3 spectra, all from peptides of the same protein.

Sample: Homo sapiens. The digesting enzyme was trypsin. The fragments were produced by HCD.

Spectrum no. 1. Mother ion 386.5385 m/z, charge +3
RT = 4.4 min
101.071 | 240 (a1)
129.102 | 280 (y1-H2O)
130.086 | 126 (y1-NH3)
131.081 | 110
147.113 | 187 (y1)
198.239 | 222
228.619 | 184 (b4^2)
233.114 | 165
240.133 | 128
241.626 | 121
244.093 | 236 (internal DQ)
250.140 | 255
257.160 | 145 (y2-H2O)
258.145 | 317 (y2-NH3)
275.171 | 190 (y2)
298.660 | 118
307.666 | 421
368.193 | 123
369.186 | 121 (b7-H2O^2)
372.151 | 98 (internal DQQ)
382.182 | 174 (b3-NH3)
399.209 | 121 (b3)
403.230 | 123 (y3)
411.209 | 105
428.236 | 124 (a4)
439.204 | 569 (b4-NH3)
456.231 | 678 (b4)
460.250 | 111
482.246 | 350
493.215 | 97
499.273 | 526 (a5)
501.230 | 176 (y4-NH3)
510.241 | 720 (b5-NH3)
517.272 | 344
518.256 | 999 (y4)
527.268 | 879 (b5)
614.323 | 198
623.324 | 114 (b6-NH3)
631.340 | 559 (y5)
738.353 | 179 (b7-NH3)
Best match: QRNGALDQQK [near certain, 99%]

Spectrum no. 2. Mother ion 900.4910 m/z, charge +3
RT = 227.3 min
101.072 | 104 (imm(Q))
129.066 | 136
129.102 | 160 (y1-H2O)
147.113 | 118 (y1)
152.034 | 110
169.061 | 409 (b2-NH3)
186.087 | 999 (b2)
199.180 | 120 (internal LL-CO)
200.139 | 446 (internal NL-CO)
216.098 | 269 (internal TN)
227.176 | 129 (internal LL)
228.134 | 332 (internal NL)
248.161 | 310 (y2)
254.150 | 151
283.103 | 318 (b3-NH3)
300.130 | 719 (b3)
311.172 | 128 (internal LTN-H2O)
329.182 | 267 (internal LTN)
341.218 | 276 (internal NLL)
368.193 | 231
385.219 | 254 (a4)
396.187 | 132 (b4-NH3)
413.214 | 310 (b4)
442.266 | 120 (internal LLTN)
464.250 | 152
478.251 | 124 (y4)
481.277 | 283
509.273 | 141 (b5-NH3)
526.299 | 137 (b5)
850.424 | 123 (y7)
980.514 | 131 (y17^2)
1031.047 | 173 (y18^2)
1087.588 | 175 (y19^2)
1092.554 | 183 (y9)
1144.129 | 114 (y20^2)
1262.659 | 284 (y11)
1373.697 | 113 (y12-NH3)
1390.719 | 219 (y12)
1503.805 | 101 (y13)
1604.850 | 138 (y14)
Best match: GQNLLLTNLQTIQGILERSETETK [near certain, 99%]

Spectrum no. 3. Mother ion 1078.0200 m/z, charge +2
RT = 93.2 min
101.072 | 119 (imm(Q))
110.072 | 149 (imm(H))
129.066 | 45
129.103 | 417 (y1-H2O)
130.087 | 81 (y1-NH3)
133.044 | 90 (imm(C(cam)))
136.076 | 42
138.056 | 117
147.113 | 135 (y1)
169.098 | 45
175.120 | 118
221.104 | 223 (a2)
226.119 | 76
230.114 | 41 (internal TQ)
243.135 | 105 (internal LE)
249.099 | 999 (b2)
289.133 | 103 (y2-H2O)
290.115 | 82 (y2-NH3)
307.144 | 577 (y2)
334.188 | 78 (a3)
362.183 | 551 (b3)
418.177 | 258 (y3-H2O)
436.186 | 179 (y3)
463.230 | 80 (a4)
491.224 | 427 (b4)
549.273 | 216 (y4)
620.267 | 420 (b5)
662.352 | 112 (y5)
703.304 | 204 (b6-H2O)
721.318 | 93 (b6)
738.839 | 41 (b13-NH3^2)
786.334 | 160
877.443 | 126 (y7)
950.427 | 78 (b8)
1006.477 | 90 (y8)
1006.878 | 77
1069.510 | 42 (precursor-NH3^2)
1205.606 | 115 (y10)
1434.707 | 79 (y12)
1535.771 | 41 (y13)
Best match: [Gln->pyro-Glu]-QHLEETTQKAESQLLEC[Carbamidomethyl]K [near certain, 99%]

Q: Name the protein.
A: Nucleoprotein TPR (TPR, P12270).